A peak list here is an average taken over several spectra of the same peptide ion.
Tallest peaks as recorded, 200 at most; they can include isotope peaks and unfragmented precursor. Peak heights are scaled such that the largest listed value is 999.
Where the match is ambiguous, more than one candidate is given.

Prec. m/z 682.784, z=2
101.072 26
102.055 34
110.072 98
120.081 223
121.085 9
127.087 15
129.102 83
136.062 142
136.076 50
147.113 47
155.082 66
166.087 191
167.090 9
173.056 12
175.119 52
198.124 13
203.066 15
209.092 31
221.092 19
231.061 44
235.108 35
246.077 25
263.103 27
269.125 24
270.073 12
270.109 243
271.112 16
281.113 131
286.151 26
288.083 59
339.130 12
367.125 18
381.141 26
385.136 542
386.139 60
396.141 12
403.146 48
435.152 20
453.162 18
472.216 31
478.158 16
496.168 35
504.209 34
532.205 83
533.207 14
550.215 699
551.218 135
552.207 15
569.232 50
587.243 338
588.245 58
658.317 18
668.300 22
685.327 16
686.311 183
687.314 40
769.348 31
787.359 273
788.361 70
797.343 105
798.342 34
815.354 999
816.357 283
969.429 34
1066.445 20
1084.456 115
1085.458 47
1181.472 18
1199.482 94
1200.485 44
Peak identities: 102.055: a1 | 120.081: imm F | 121.085: imm F M+1 | 127.087: int PG-CO | 155.082: int PG | 166.087: y1 | 167.090: y1 M+1 | 173.056: int GD | 203.066: int DD-CO | 231.061: int DD | 263.103: y2-H2O | 269.125: b2-NH3 | 270.109: int PGD | 271.112: int PGD M+1 | 281.113: y2 | 286.151: b2 | 288.083: int GDD | 385.136: int PGDD | 386.139: int PGDD M+1 | 396.141: y3 | 435.152: y4-H2O | 453.162: y4 | 472.216: b4 | 532.205: y5-H2O | 533.207: y5-H2O M+1 | 550.215: y5 | 551.218: y5 M+1 | 569.232: b5-H2O | 587.243: b5 | 588.245: b5 M+1 | 658.317: a6 | 668.300: b6-H2O | 686.311: b6 | 687.314: b6 M+1 | 787.359: a7 | 788.361: a7 M+1 | 797.343: b7-H2O | 798.342: b7-H2O M+1 | 815.354: b7 | 816.357: b7 M+1 | 969.429: b9 | 1066.445: b10-H2O | 1084.456: b10 | 1085.458: b10 M+1 | 1181.472: b11-H2O | 1199.482: b11 | 1200.485: b11 M+1
Rank 1: ERGEDVEPGDDF, 99%
Formula: C56H81N15O25 | Calculated monoisotopic mass: 1363.5528 Da | Backbone bonds with an ion: 9 of 11 | Source protein: Coupling protein TraD (traD, P09130) | Position in protein: 706-717 | Taxon: Escherichia coli

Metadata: Sampled organism(s): Escherichia coli. Fragmentation was done with HCD.